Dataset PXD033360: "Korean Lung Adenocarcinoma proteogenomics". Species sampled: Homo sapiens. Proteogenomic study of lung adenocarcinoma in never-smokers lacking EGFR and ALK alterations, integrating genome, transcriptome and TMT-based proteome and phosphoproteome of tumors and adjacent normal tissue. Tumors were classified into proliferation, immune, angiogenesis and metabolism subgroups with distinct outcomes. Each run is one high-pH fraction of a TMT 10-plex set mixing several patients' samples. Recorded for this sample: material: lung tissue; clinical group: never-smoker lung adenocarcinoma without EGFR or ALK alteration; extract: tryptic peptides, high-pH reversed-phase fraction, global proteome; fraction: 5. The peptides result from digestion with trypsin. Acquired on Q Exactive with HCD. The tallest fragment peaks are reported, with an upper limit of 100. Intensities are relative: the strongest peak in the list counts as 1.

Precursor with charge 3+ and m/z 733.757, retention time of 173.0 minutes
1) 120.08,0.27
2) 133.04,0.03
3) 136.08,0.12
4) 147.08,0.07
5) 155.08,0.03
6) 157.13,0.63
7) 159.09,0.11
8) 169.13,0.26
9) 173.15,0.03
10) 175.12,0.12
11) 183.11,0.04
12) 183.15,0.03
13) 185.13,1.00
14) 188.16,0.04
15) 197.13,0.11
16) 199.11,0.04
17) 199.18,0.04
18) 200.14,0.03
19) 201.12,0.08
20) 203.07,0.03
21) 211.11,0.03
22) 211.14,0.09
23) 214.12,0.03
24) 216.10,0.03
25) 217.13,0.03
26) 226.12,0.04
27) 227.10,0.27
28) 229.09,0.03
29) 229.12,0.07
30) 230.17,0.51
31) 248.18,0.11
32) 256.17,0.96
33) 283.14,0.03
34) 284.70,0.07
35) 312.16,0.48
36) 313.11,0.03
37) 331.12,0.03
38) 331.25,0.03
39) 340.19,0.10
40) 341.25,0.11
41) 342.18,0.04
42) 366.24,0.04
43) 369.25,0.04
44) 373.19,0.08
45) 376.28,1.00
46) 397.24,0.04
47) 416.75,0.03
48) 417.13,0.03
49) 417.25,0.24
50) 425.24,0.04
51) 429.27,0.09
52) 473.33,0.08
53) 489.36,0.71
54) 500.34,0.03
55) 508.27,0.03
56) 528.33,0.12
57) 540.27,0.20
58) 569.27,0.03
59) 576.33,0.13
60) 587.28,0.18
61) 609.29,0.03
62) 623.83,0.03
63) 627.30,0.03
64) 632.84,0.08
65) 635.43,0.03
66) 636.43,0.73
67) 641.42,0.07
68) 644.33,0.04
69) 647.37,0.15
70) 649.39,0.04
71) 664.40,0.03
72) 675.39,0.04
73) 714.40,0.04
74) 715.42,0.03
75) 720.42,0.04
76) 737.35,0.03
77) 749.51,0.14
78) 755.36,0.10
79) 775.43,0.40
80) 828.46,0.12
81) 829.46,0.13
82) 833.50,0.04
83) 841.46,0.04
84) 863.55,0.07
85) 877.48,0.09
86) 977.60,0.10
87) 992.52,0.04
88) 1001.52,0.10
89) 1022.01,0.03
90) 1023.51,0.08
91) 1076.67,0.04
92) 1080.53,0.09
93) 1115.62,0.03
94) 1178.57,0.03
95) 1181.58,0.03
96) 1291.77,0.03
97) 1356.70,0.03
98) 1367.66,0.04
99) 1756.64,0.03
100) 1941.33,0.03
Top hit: AIAIPVDLDSQVNNLFLK[+229.1629]
ID confidence: confident
Elemental formula: C98[13C]4H168N23[15N]O29 | Monoisotopic mass: 2198.2514 Da | Intensity explained: 63% | Bonds covered: 10 of 17 | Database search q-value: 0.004 | From protein: Inositol 1,4,5-trisphosphate-gated calcium channel ITPR1 (ITPR1, Q14643) | Species: Homo sapiens | Order not shown by the fragments: A1-I2, P5-Q11
Peaks accounted for: 376.28: y1; 185.13: b2; 256.17: b3; 636.43: y3; 489.36: y2; 157.13: a2; 230.17: tag ion; 312.16: int(PVD); 120.08: Imm-F; 169.13: int(PV-28); 540.27: int(PVDLD); 749.51: y4; 197.13: int(PV); 341.25: a4; 977.60: y6; 211.14: int(IP); 201.12: int(DL-28); 863.55: y5; 229.12: int(DL); 1076.67: y7; 425.24: int(IPVD); 342.18: int(QVN); 369.25: b4; 229.09: int(NN); 183.15: int(IP-28); 214.12: int(VN); 331.12: int(DSQ); 313.11: int(DSQ-18); 216.10: int(SQ); 627.30: int(PVDLDS); 203.07: int(DS)